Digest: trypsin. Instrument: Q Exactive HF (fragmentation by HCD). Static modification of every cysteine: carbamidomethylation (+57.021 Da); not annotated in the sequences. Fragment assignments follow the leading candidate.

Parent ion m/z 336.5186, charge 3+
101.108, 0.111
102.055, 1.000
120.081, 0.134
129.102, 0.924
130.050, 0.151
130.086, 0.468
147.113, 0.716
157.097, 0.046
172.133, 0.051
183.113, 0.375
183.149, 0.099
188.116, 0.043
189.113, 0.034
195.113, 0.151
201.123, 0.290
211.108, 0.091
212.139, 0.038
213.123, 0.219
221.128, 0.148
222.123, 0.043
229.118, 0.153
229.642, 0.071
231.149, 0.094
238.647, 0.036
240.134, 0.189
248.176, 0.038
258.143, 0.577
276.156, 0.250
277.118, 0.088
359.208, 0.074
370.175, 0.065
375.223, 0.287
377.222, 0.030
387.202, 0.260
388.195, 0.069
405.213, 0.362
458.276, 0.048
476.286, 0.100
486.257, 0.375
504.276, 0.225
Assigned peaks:
147.113 y1
276.156 y2
375.223 y3
188.116 y3 2+
405.213 b3
504.276 b4
129.102 y1-H2O
130.086 y1-NH3
258.143 y2-H2O
486.257 y4-H2O
387.202 b3-H2O
101.108 a1
248.176 a2
377.222 a3
476.286 a4
201.123 internal-EV-CO
211.108 internal-EV-H2O
229.118 internal-EV
277.118 internal-FE
102.055 immonium E
120.081 immonium F
Likeliest peptide: KFEVEVEK (98%)
Intensity explained: 77%; Measured neutral mass: 1006.534 Da; Stretches of unproven order: K1-E3